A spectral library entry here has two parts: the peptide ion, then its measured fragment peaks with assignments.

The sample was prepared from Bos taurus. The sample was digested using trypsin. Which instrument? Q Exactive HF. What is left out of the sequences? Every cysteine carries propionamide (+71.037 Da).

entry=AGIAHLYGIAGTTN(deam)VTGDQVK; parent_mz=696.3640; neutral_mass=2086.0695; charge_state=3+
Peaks
m=147.113 i=13 (y(1)+); m=182.418 i=6; m=185.092 i=10; m=196.552 i=7; m=212.104 i=6; m=217.081 i=11 (internal TN(deam)); m=226.780 i=8; m=246.180 i=17 (y(2)+); m=295.145 i=6; m=300.118 i=6
m=301.111 i=6; m=303.556 i=11; m=313.150 i=6; m=313.460 i=5; m=357.142 i=7; m=357.211 i=10 (y(3)-NH3+); m=402.162 i=7 (internal TGDQ); m=434.756 i=25; m=450.246 i=18 (b(5)+); m=470.272 i=7
m=472.737 i=8 (y(9)-H2O++); m=501.234 i=9; m=535.332 i=10 (a(6)+); m=542.769 i=10; m=546.288 i=44 (y(5)+); m=563.328 i=23 (b(6)+); m=600.266 i=7; m=647.335 i=100 (y(6)+); m=662.340 i=13 (b(14)-H2O++); m=726.391 i=19 (b(7)+)
m=746.403 i=33 (y(7)+); m=783.417 i=45 (b(8)+); m=860.448 i=11; m=861.433 i=32 (y(8)+); m=868.507 i=11 (a(9)+); m=896.497 i=46 (b(9)+); m=961.509 i=9; m=962.478 i=20 (y(9)+); m=967.530 i=29 (b(10)+); m=1024.549 i=18 (b(11)+)
m=1120.539 i=16 (y(11)+); m=1191.587 i=7 (y(12)+); m=1305.732 i=7; m=1417.055 i=8; m=1583.860 i=7
Posterior probability: 98%